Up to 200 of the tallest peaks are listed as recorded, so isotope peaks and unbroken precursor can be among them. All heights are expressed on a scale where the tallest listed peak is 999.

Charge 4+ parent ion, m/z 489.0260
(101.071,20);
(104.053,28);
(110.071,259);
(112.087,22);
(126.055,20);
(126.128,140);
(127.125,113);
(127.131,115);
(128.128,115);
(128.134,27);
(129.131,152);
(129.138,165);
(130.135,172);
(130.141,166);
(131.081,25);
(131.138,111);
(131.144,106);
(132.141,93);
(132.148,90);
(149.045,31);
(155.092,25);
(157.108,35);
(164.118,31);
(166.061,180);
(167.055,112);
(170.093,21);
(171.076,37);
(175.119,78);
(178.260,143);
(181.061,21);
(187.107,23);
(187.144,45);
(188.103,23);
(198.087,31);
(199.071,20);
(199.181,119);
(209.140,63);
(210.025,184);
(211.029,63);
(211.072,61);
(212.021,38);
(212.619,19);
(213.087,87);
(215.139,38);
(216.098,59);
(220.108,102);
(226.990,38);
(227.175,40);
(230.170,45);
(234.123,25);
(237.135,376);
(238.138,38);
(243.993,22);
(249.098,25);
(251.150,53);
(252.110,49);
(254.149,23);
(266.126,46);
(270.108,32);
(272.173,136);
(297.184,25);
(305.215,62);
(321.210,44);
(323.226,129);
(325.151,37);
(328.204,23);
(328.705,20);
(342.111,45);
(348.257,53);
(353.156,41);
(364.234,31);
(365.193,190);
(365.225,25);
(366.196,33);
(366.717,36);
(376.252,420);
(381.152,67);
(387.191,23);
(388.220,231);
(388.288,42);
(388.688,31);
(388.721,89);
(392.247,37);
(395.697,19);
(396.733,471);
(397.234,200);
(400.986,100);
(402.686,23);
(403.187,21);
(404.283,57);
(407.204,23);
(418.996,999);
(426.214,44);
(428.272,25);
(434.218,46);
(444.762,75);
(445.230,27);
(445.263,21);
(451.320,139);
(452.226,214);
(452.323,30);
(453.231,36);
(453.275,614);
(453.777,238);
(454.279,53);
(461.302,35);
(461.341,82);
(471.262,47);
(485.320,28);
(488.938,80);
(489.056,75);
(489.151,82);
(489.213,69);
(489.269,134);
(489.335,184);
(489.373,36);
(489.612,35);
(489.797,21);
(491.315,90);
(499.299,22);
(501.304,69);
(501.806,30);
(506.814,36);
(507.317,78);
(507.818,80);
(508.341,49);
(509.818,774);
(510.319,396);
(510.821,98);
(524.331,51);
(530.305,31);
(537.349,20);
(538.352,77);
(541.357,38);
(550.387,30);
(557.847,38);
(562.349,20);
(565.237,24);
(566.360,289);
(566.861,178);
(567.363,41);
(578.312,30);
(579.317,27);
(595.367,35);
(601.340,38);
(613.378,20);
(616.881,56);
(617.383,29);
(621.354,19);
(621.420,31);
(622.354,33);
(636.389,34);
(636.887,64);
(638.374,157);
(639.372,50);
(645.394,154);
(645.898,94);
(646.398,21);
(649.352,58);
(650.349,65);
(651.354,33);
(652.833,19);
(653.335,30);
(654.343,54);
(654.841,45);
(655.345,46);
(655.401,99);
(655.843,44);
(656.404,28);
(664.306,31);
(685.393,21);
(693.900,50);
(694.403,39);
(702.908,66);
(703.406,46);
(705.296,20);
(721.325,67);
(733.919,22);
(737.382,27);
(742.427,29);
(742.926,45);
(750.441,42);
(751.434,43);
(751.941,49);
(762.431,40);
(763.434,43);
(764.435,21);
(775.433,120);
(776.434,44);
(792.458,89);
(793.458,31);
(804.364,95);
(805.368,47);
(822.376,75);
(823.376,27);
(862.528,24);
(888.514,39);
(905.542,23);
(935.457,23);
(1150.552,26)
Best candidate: VHQSPDGTLLIHNLRPR (high)
Chemical formula: C85H141N29O24
Calculated mass: 1952.0704 Da
Precursor mass error: +2.3 ppm
Share of listed intensity explained: 61%
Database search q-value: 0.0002
From protein: Papilin (Papln, Q9EPX2)
Organism: Mus musculus
Precursor neutral mass: 1952.075 Da
Labelled peaks:
175.12: y1
272.17: y2
428.27: y3
541.36: y4
655.40: y5
328.20: y5²⁺
792.46: y6
396.73: y6²⁺
905.54: y7
453.28: y7²⁺
509.82: y8²⁺
566.36: y9²⁺
616.88: y10²⁺
645.39: y11²⁺
702.91: y12²⁺
751.43: y13²⁺
530.31: y14³⁺
237.14: b2
365.19: b3
452.23: b4
664.31: b6
721.33: b7
822.38: b8
935.46: b9
157.11: y1-H2O
524.33: y4-NH3
638.37: y5-NH3
775.43: y6-NH3
388.22: y6-NH3²⁺
888.51: y7-NH3
444.76: y7-NH3²⁺
501.30: y8-NH3²⁺
557.85: y9-NH3²⁺
636.39: y11-H2O²⁺
636.89: y11-NH3²⁺
693.90: y12-H2O²⁺
742.43: y13-H2O²⁺
742.93: y13-NH3²⁺
434.22: b4-H2O
804.36: b8-H2O
402.69: b8-H2O²⁺
209.14: a2
187.14: internal TL-CO
188.10: internal QS-CO
198.09: internal QS-H2O
199.18: internal LL-CO
213.09: internal PD
215.14: internal TL
216.10: internal QS
227.18: internal LL
251.15: internal IH
252.11: internal HN
266.13: internal HQ
270.11: internal PDG
353.16: internal HQS
364.23: internal LIH
101.07: Imm-Q
110.07: Imm-H
112.09: Imm-R-NH3
126.13: reporter
127.13: reporter
127.13: reporter
128.13: reporter
128.13: reporter
129.13: reporter
129.14: reporter
130.14: reporter
130.14: reporter
131.14: reporter
131.14: reporter
132.14: reporter
132.15: reporter
238.14: b2+i
328.71: y5²⁺+i
366.20: b3+i
388.72: y6-NH3²⁺+i
397.23: y6²⁺+i
403.19: b8-H2O²⁺+i
445.26: y7-NH3²⁺+i
453.23: b4+i
453.78: y7²⁺+i
454.28: y7²⁺+2i
501.81: y8-NH3²⁺+i
510.32: y8²⁺+i
510.82: y8²⁺+2i
566.86: y9²⁺+i
567.36: y9²⁺+2i
617.38: y10²⁺+i
639.37: y5-NH3+i
645.90: y11²⁺+i
646.40: y11²⁺+2i
656.40: y5+i
694.40: y12-H2O²⁺+i
703.41: y12²⁺+i
751.94: y13²⁺+i
776.43: y6-NH3+i
793.46: y6+i
805.37: b8-H2O+i
823.38: b8+i

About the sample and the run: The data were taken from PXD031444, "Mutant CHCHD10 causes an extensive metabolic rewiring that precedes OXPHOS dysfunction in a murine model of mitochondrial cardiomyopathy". Taxon: Mus musculus. Experimental condition: material: heart. The protein sample was treated with trypsin for digestion. Setup: Orbitrap Fusion Lumos, HCD.